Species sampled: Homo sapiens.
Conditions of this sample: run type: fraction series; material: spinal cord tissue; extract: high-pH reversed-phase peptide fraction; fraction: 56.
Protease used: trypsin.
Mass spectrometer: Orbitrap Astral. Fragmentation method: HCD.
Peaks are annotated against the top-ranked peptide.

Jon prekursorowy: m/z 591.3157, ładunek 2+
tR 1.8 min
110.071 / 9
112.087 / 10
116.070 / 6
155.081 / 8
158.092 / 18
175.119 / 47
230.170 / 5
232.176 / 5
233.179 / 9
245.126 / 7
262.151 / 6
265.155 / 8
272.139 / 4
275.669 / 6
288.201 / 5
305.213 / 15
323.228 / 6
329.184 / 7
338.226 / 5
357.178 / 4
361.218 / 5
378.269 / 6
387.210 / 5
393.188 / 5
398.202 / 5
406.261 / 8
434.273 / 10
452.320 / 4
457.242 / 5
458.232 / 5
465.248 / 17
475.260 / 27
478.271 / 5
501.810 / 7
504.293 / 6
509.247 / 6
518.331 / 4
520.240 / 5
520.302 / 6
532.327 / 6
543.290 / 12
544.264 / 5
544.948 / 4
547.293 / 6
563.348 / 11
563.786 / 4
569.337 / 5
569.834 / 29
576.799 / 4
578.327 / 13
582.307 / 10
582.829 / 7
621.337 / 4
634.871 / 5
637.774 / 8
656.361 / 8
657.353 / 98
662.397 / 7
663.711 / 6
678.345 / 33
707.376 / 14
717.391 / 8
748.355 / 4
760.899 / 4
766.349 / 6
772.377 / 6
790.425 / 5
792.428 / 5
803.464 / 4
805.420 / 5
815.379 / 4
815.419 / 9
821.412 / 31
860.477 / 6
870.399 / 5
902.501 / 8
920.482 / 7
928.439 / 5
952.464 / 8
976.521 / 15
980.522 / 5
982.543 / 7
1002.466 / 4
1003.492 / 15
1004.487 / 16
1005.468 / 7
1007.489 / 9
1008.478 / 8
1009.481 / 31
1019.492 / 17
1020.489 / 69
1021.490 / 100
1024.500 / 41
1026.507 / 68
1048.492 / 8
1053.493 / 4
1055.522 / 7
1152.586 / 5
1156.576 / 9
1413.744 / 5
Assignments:
mz,ion
112.087,imm. R-17
158.092,y1-17
175.119,y1
245.126,y2-17
262.151,y2
305.213,intact tag
361.218,y3
458.232,y4-17
465.248,b1
475.260,y4
578.327,b2
582.307,precursor-18^2
707.376,b3
717.391,y6
821.412,b4
920.482,b5
Proposed peptides: {"(+304.21)-C(+57.02)IENVSR": "99%"}
Modifications: a TMTpro tag on the N-terminus and carbamidomethylation on C1
Theoretical neutral mass: 1180.6195 Da
Mass error: -2.2 ppm
Matched intensity: 20%
Cleavages seen: 6 of 6
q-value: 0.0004
Protein's organism: Homo sapiens
Measured neutral mass: 1180.617 Da
Order not fixed by the main ion series: none